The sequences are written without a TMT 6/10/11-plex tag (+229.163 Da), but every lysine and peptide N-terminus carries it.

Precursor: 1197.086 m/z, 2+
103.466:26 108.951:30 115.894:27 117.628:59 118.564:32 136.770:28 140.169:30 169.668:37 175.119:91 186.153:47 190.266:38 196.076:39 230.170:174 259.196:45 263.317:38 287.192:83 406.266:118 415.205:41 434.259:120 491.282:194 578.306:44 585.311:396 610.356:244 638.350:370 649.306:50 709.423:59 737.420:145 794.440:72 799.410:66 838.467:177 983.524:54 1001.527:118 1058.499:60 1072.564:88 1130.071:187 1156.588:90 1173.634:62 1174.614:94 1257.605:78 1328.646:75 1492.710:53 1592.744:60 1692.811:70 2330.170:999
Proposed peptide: GFGFVTYATVEEVDAAM(+15.99)NAR
Conf.: secure, 99%
Formula: C103[13C]4H162N25[15N]O34S | Calculated monoisotopic mass: 2392.1572 Da | Explained intensity: 55% | Backbone bonds with an ion: 10 of 19 | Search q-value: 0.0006 | Observed mass: 2392.157 Da
Matched peaks: 175.119: y1, 649.306: y6, 287.192: b1, 434.259: b2, 491.282: b3, 638.350: b4, 737.420: b5, 838.467: b6, 1001.527: b7, 1072.564: b8, 585.311: y6-CH4SO, 799.410: y8-CH4SO, 1257.605: y12-CH4SO, 1328.646: y13-CH4SO, 983.524: b7-H2O, 259.196: a1, 406.266: a2, 610.356: a4, 709.423: a5, 230.170: whole tag

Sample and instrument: Origin (species): Canis lupus familiaris. Conditions of this sample: strain: MDCK-II. Proteolysis: trypsin. The instrument was Orbitrap Fusion Lumos.